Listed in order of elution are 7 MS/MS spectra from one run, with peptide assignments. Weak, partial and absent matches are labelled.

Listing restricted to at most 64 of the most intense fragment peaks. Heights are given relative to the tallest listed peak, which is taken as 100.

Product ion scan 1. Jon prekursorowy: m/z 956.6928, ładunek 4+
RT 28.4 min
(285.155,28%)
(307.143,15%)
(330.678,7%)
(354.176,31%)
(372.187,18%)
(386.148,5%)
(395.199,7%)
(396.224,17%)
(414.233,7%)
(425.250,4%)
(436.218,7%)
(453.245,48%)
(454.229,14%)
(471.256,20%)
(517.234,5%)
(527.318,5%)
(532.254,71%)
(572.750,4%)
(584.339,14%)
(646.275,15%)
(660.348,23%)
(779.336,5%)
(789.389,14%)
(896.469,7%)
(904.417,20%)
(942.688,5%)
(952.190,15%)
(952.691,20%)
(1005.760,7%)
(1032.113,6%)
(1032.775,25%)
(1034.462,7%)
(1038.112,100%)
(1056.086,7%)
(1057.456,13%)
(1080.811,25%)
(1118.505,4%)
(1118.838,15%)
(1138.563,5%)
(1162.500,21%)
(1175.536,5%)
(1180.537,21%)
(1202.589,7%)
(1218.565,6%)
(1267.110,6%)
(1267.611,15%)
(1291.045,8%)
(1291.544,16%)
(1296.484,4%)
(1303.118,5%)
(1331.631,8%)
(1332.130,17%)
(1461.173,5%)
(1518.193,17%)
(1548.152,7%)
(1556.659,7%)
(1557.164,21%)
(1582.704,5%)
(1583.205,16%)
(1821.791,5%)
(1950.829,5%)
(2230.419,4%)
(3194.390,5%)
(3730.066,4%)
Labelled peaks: 307.143 = y2 | 532.254 = y4 | 660.348 = y5 | 330.678 = y5++ | 789.389 = y6 | 395.199 = y6++ | 904.417 = y7 | 517.234 = y8++ | 1162.500 = y9 | 1291.544 = y10 | 646.275 = y10++ | 1005.760 = y24+++ | 1556.659 = y25++ | 1038.112 = y25+++ | 1080.811 = y26+++ | 1118.505 = y27+++ | 1180.537 = y29+++ | 285.155 = b3 | 372.187 = b4 | 471.256 = b5 | 584.339 = b6 | 896.469 = b16++ | 1202.589 = b21++ | 1267.110 = b22++ | 1331.631 = b23++ | 1518.193 = b26++ | 1582.704 = b27++ | 572.750 = y9-H2O++ | 1548.152 = y25-NH3++ | 354.176 = b4-H2O | 453.245 = b5-H2O | 952.190 = prec-H2O++++ | 386.148 = internal PQC(cam) | 1118.838 = y27+++ isotope | 1267.611 = b22++ isotope | 1332.130 = b23++ isotope | 1557.164 = y25++ isotope | 1583.205 = b27++ isotope
Proposed peptide: (cam)-GGLSVIKPPTDEQQQRPQEEEEEEEDEKPQC(cam)K (prob. 0.70)

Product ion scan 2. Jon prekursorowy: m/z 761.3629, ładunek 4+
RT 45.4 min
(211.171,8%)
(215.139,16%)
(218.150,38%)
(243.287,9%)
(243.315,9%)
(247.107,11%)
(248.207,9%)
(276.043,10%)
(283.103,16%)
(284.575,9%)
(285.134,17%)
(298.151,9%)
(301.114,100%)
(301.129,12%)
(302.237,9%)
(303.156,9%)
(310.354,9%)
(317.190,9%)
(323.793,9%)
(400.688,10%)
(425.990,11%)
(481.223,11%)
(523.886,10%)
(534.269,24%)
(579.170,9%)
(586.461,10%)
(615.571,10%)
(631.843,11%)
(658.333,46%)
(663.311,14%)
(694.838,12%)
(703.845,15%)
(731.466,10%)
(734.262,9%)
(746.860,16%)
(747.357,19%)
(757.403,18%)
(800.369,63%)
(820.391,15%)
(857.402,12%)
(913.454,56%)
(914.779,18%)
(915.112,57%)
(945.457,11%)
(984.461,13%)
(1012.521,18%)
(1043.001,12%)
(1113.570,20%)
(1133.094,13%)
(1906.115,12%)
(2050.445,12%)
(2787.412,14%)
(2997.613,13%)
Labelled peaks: 218.150 = y2 | 534.269 = y5 | 663.311 = y6 | 800.369 = y7 | 400.688 = y7++ | 913.454 = y8 | 1012.521 = y9 | 1113.570 = y10 | 746.860 = y13++ | 820.391 = y14++ | 1043.001 = y19++ | 914.779 = y24+++ | 301.114 = b3 | 984.461 = y18-H2O++ | 283.103 = b3-H2O | 285.134 = internal HF | 301.129 = internal YH | 658.333 = internal PIYHF | 757.403 = internal PIYHFV | 747.357 = y13++ isotope | 915.112 = y24+++ isotope
Proposed peptide: N(deam)GQPIYHFVGTSTFSEYTVLHEGC(cam)VAK (prob. 0.85)
Chemical formula: C137H200N34O43S; Bond coverage: 11 of 26

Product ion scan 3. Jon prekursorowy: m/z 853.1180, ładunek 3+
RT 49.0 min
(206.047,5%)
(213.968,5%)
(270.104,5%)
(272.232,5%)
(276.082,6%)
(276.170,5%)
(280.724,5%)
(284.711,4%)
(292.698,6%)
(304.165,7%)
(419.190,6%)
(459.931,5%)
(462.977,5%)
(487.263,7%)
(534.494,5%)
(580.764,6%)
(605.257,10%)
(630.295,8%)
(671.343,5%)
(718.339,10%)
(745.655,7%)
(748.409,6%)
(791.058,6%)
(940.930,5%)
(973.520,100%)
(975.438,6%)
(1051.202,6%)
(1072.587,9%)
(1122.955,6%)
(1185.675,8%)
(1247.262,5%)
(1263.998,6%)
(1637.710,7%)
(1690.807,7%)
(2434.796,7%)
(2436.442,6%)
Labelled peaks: 748.409 = y7 | 973.520 = y9 | 487.263 = y9++ | 1072.587 = y10 | 1185.675 = y11 | 304.165 = b2 | 419.190 = b3 | 605.257 = b5 | 718.339 = b6 | 975.438 = b8 | 276.170 = a2
Proposed peptide: (cam)-VFDGELQEGQVLIVPQNFAVAAR (prob. 0.35)

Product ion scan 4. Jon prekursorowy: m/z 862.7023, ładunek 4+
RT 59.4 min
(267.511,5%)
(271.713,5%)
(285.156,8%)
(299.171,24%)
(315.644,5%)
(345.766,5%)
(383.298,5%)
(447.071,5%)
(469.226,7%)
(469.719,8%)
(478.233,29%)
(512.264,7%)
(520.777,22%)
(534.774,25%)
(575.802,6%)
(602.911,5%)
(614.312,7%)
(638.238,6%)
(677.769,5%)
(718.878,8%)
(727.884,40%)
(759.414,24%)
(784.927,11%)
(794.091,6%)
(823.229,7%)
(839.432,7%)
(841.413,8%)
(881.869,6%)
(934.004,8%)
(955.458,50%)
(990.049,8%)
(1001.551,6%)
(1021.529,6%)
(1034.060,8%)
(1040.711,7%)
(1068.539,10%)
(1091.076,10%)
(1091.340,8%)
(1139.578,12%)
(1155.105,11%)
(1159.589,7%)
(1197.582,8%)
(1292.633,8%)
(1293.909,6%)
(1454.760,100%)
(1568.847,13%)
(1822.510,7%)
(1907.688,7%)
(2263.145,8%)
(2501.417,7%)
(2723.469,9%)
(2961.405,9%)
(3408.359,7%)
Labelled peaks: 759.414 = y6 | 1454.760 = y12 | 727.884 = y12++ | 934.004 = y16++ | 1034.060 = y18++ | 1091.076 = y19++ | 1155.105 = y21++ | 794.091 = y22+++ | 841.413 = b8 | 955.458 = b9 | 478.233 = b9++ | 1068.539 = b10 | 534.774 = b10++ | 1139.578 = b11 | 718.878 = y12-H2O++ | 469.226 = b9-H2O++ | 469.719 = b9-NH3++ | 839.432 = b17-NH3++ | 285.156 = internal IGN | 299.171 = internal NLA
Proposed peptide: TNDRPSIGNLAGANSLLN(deam)ALPEEVIQHTFNLK (prob. 0.80); else TNDRPSIGNLAGAN(deam)SLLNALPEEVIQHTFNLK (prob. 0.05)
The fragments leave the site open.

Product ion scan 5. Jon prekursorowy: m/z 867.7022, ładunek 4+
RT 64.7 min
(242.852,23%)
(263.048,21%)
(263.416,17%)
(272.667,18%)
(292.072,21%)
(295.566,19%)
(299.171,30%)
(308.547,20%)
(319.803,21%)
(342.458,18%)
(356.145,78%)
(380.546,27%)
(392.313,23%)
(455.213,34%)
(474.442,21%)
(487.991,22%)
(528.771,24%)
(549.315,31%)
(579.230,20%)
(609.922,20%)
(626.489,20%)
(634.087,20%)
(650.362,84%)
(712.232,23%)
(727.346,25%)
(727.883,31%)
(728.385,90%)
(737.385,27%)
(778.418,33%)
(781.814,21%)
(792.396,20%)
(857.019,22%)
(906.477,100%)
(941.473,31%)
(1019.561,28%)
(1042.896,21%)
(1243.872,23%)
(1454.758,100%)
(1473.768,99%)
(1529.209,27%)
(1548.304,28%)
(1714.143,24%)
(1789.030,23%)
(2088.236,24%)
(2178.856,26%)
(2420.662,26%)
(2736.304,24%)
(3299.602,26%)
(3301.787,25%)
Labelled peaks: 549.315 = y4 | 650.362 = y5 | 778.418 = y6 | 906.477 = y7 | 1019.561 = y8 | 1473.768 = y12 | 737.385 = y12++ | 728.385 = y12-H2O++ | 299.171 = internal NLA | 356.145 = internal PEE | 455.213 = internal PEEV
Proposed peptide: TN(deam)DRPSIGNLAGANSLLNALPEEVIQQTFNLR isolated at M+1 (prob. 0.10); else TN(deam)DRPSIGNLAGAN(deam)SLLNALPEEVIQQTFNLR (prob. 0.10); else TNDRPSIGN(deam)LAGANSLLNALPEEVIQQTFNLR isolated at M+1 (prob. 0.10); else TN(deam)DRPSIGN(deam)LAGANSLLNALPEEVIQQTFNLR (prob. 0.05)

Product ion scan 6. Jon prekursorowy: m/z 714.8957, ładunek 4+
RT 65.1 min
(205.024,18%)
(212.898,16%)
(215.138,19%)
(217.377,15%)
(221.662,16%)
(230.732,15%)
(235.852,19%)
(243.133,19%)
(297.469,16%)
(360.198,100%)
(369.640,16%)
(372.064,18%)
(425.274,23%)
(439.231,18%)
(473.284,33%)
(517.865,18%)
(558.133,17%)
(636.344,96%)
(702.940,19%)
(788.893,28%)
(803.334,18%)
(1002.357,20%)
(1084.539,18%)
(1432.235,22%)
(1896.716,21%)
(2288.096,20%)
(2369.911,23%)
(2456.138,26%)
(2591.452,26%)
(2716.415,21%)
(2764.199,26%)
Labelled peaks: 360.198 = y3 | 473.284 = y4 | 636.344 = y5 | 425.274 = b4 | 439.231 = internal LSTH
Proposed peptide: LPTLISLSVIEILSTHASDEVYLGQR isolated at M+2 (prob. 0.60)

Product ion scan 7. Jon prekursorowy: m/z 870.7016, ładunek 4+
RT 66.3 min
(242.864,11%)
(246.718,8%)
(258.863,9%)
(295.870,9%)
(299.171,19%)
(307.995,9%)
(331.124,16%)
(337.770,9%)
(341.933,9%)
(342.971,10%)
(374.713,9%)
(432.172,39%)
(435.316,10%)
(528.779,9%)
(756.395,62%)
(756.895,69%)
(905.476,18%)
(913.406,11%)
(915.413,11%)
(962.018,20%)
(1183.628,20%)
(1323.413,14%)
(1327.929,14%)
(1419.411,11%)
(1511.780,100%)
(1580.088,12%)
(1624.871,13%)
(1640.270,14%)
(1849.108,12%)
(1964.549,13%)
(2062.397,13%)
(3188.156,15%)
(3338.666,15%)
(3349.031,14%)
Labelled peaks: 1511.780 = y12 | 756.395 = y12++ | 1624.871 = y13 | 905.476 = y15++ | 962.018 = y16++ | 331.124 = b3 | 432.172 = b4 | 913.406 = b9-H2O | 299.171 = internal LNA | 756.895 = y12++ isotope
Proposed peptide: TNDTPMIGTLAGANSLLNALPEEVIQH(cam)TFNLK (prob. 0.20); else TNDTPMIGTLAGANSLLNALPEE(cam)VIQHTFNLK (prob. 0.05); else TNDTPMIGTLAGANSLLNALPE(cam)EVIQHTFNLK (prob. 0.05)
The fragments leave the site open.

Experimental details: The sample is from Glycine max. Sample conditions: material: seed (soy ingredient); extract: Tris-HCl urea DTT PVPP buffer, tryptic digest. Digestion of the proteins employed trypsin. Run on Q Exactive, fragmented with HCD.